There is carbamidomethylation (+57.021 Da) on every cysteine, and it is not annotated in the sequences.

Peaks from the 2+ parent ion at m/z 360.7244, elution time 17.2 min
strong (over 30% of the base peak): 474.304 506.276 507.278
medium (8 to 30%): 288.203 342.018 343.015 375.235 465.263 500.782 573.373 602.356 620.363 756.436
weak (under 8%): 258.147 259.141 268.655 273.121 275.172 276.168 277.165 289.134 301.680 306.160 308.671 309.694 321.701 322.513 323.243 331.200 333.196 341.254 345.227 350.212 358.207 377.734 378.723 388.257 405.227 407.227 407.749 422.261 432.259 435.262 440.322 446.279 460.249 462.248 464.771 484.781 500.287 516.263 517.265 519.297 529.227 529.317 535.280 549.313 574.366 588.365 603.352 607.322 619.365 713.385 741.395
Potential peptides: {"FVKAGAK": "80%", "something else": "20%"}
Interpreted peaks: 474.30 (y5), 375.24 (b3), 573.37 (y6), 258.15 (y3-NH3), 275.17 (y3), 446.28 (b4)

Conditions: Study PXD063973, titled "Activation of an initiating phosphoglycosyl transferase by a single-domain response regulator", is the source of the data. The biological material was derived from Myxococcus xanthus DK 1622. Conditions of this sample: strain: DK1622 background; material: cells. Digestion of the proteins employed trypsin. Instrument = Orbitrap Exploris 480; fragmentation = HCD.